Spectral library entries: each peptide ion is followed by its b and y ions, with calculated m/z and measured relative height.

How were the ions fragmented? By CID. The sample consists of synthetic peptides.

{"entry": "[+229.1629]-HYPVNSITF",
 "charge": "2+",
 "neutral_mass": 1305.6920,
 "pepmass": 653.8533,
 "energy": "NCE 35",
 "masses": [1040.573,940.477,927.489,840.457,777.414,726.414,581.293,571.314,530.292,520.790,464.248,420.732,380.218,367.229,363.710,267.134],
 "heights": [310,30,60,80,120,110,10,999,210,180,380,200,20,40,40,150],
 "label": ["b7","y8","b6","b5","y7","b4","y5","b8^2","b2","b7^2","b6^2","b5^2","y3","b1","b4^2","y2"]}

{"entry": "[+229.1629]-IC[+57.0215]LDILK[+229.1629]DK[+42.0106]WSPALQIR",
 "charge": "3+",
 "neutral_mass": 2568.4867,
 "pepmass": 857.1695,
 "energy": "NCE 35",
 "masses": [1786.034,1599.954,1429.849,1314.822,1255.679,1198.195,1141.653,1140.652,1114.127,1077.624,1034.112,1021.081,985.563,977.570,970.547,957.564,937.036,920.056,893.521,863.514,844.480,806.972,800.481,784.468,731.396,715.428,697.436,657.915,628.343,616.369,600.383,570.830,529.346,503.285,485.777,416.262,349.221,343.254,288.203],
 "heights": [10,20,30,30,220,390,819,839,320,180,240,340,190,180,390,150,529,769,450,50,410,390,749,599,829,999,440,370,150,120,50,60,70,110,50,70,20,150,40],
 "label": ["b10","b9","b8","b7","y10","b16^2","b15^2","y9","y16^2","b14^2","y15^2","b13^2","b12^2","y14^2","y8","b6","b11^2","y13^2","b10^2","y12^2","b5","y11^2","b9^2","y7","b4","b8^2","y6","b7^2","y10^2","b3","y5","y9^2","y4","b2","y8^2","y3","y6^2","b1","y2"]}

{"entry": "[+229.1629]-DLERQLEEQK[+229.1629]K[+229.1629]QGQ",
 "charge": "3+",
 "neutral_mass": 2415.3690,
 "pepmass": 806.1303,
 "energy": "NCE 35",
 "masses": [1370.711,1303.773,1242.653,1174.731,1135.657,1113.610,1107.146,1046.672,1043.117,1036.597,984.568,980.055,915.534,871.484,864.488,837.483,773.454,743.425,716.912,689.414,685.859,652.390,621.830,587.324,557.309,523.840,492.787,458.281,436.245,372.216,345.197],
 "heights": [36,143,214,143,214,606,71,178,250,678,107,107,713,107,178,250,999,428,250,428,500,464,321,749,321,107,71,71,71,36,713],
 "label": ["b9","y7","b8","y6","b13^2","b7","b12^2","y5","b11^2","y13^2","b6","y12^2","y11^2","b5","b10^2","y10^2","y9^2","b4","y8^2","y4","b9^2","y7^2","b8^2","b3","b7^2","y5^2","b6^2","b2","b5^2","b4^2","b1"]}

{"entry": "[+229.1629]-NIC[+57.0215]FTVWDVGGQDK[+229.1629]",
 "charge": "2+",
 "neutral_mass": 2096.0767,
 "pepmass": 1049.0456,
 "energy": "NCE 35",
 "masses": [1753.878,1721.815,1640.794,1606.789,1480.763,1478.730,1421.708,1364.687,1333.695,1265.619,1232.647,1150.592,1133.579,964.512,947.500,877.443,865.444,832.473,820.901,764.396,740.885,733.404,676.383,619.361,617.328,491.303,474.253,457.297,376.276,344.213],
 "heights": [30,250,110,30,110,50,40,160,210,879,220,120,460,290,290,30,270,999,60,170,10,290,130,50,150,50,30,170,360,140],
 "label": ["y13","b13","y12","b12","y11","b11","b10","b9","y10","b8","y9","b7","y8","b6","y7","y13^2","b5","y6","y12^2","b4","y11^2","y5","y4","y3","b3","y2","y7^2","b2","y1","b1"]}

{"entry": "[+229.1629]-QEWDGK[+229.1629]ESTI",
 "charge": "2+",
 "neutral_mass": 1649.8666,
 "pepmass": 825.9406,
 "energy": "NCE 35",
 "masses": [1293.652,1164.610,978.531,863.504,845.399,806.482,788.378,760.393,709.869,673.351,666.353,601.832,582.809,487.271,358.229],
 "heights": [110,190,110,879,50,30,999,340,210,70,340,80,10,190,100],
 "label": ["y9","y8","y7","y6","b5","y5","b4","b9^2","b8^2","b3","b7^2","b6^2","y8^2","b2","b1"]}

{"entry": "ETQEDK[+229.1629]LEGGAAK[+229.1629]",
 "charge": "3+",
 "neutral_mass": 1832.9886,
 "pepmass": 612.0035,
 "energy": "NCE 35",
 "masses": [1073.568,960.484,874.520,852.980,802.456,761.435,738.427,729.867,694.349,673.906,658.830,632.393,630.319,616.392,601.809,575.371,537.287,518.350,488.199,480.745,447.313,437.763,381.221,376.276,359.156,316.700,288.189,231.098],
 "heights": [30,40,80,10,80,320,150,300,420,140,140,999,150,30,410,310,240,210,30,70,619,80,50,430,40,20,20,20],
 "label": ["b7","b6","y7","y12^2","y11^2","y6","y10^2","b12^2","b11^2","y9^2","b10^2","y5","b9^2","y8^2","b8^2","y4","b7^2","y3","b4","b6^2","y2","y7^2","y6^2","y1","b3","y5^2","y4^2","b2"]}

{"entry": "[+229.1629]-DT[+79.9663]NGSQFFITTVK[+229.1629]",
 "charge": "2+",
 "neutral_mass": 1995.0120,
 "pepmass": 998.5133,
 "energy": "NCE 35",
 "masses": [1651.829,1620.751,1521.682,1470.815,1356.772,1319.587,1299.751,1212.719,1206.503,1084.660,1059.435,937.592,912.366,826.418,790.524,784.308,735.911,697.276,678.890,677.440,650.379,640.254,606.863,576.392,542.834,526.211,475.344,376.276,345.197],
 "heights": [160,86,25,888,358,321,197,259,210,419,160,765,358,37,432,99,86,148,49,715,25,148,12,382,136,296,210,999,358],
 "label": ["y12","b12","b11","y11","y10","b9","y9","y8","b8","y7","b7","y6","b6","y12^2","y5","b5","y11^2","b4","y10^2","y4","y9^2","b3","y8^2","y3","y7^2","b2","y2","y1","b1"]}

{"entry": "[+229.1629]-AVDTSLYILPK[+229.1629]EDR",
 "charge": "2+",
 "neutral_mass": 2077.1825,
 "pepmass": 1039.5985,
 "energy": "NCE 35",
 "masses": [1904.078,1789.051,1777.990,1678.921,1660.009,1563.894,1462.847,1375.815,1302.751,1262.731,1205.698,1099.667,1092.614,986.583,979.530,952.543,895.029,889.498,873.499,839.964,830.508,816.466,782.451,776.446,731.927,703.382,688.411,631.869,616.350,515.303,419.188,400.276,301.207],
 "heights": [329,76,89,228,25,771,215,202,13,493,544,392,670,658,645,923,63,89,999,51,89,417,468,51,25,303,25,25,126,911,13,139,63],
 "label": ["b13","b12","y13","y12","b11","y11","y10","y9","b10","y8","b9","y7","b8","y6","b7","b13^2","b12^2","y13^2","y5","y12^2","b11^2","b6","y11^2","y4","y10^2","b5","y9^2","y8^2","b4","b3","y3","b2","b1"]}

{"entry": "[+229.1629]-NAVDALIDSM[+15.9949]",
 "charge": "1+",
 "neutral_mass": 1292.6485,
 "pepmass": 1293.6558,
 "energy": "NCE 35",
 "masses": [1128.610,1041.578,926.551,813.467,700.383,629.346,514.319,415.250],
 "heights": [300,999,559,559,280,599,100,50],
 "label": ["b9","b8","b7","b6","b5","b4","b3","b2"]}

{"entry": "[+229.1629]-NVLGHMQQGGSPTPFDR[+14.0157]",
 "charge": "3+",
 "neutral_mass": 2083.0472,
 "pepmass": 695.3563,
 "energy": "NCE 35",
 "masses": [1338.679,1334.616,1203.575,1137.604,1075.517,1009.545,948.467,947.458,890.954,890.437,881.486,870.928,833.415,821.394,817.420,768.893,764.852,750.446,746.383,736.341,718.369,669.843,667.812,649.330,626.327,613.387,602.291,597.816,569.305,556.366,548.283,538.262,505.276,474.233,451.230,445.722,443.282,441.247,375.727,373.695,344.213,325.169,304.162],
 "heights": [20,30,80,10,270,90,829,879,180,310,470,70,210,50,30,130,50,569,999,60,70,500,220,110,210,430,60,370,919,290,320,60,659,160,40,30,140,330,719,30,40,10,20],
 "label": ["b11","y12","y11","b8","y10","b7","b16^2","y9","b15^2","y8","b6","y16^2","y7","y15^2","b14^2","b13^2","y14^2","b5","y6","y13^2","b12^2","b11^2","y12^2","y5","b10^2","b4","y11^2","b9^2","b8^2","b3","y4","y10^2","b7^2","y9^2","y3","y8^2","b2","b6^2","b5^2","y6^2","b1","y5^2","y2"]}